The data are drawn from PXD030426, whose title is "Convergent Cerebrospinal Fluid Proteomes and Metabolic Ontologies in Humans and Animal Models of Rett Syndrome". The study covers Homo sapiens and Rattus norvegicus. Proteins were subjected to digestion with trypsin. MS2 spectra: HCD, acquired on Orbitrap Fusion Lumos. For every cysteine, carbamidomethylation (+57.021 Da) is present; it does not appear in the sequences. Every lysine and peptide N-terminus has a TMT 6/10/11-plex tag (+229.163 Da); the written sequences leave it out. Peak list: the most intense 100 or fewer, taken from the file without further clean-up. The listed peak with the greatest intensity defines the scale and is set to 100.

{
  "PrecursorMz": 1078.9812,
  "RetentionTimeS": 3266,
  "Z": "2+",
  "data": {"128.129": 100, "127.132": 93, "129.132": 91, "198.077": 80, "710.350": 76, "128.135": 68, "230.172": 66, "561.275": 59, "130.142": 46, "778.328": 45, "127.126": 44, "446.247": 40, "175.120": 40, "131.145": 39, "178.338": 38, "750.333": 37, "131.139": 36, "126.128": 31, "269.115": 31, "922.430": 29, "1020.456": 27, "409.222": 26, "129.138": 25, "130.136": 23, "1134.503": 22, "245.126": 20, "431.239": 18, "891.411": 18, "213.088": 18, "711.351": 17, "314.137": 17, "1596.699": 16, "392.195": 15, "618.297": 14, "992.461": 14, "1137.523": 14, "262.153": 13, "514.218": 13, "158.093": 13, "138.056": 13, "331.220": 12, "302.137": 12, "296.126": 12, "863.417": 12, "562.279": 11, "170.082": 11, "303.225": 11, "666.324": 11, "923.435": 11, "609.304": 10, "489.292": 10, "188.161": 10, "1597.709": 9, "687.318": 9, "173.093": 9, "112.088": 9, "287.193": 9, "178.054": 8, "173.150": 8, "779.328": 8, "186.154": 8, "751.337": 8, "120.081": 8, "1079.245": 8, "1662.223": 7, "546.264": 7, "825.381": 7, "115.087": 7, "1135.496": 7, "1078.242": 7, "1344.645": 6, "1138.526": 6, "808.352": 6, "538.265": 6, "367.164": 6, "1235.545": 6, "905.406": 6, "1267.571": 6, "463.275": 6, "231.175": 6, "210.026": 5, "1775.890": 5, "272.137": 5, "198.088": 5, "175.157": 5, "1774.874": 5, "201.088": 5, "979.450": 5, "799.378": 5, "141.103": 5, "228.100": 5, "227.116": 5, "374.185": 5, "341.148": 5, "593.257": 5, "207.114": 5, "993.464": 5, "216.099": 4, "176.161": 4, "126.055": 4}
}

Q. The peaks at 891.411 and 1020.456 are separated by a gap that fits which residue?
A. A residue mass of 129.043, that of glutamate (E), matches the observed gap of 129.045.

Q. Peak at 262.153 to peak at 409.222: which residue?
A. The observed gap, 147.069, agrees with the residue mass of phenylalanine (F), 147.068.

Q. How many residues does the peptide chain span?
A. Residue count: 17.

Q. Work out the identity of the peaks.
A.
175.120: y1 +R
262.153: y2 +S
409.222: y3 +F
538.265: y4 +E
609.304: y5 +A
710.350: y6 +T
825.381: y7 +D
922.430: y8 +P
1137.523: y10 +NT
1596.699: y14
331.220: b1 +T
446.247: b2 +D
561.275: b3 +D
618.297: b4 +G
778.328: b5 +C
891.411: b6 +L
1020.456: b7 +E
1134.503: b8 +N
1235.545: b9 +T
158.093: y1-17
245.126: y2-17
392.195: y3-17
808.352: y7-17
905.406: y8-17
303.225: a1
750.333: a5
863.417: a6
992.461: a7
173.093: internal-TA
198.088: internal-NT-18
201.088: internal-AE
213.088: internal-PD
216.099: internal-NT
296.126: internal-TPD-18
302.137: internal-TAE
314.137: internal-TPD
514.218: internal-PDTAE
112.088: immonium R-17
120.081: immonium F
230.172: whole tag
126.128: tag reporter
127.126: tag reporter
127.132: tag reporter
128.129: tag reporter
128.135: tag reporter
129.132: tag reporter
129.138: tag reporter
130.136: tag reporter
130.142: tag reporter
131.139: tag reporter
131.145: tag reporter
231.175: whole tag M+1
562.279: b3 M+1
711.351: y6 M+1
751.337: a5 M+1
779.328: b5 M+1
923.435: y8 M+1
993.464: a7 M+1
1135.496: b8 M+1
1138.526: y10 M+1
1597.709: y14 M+1

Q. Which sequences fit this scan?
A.
1. TDDGCLENTPDTAEFSR	almost certain, 99%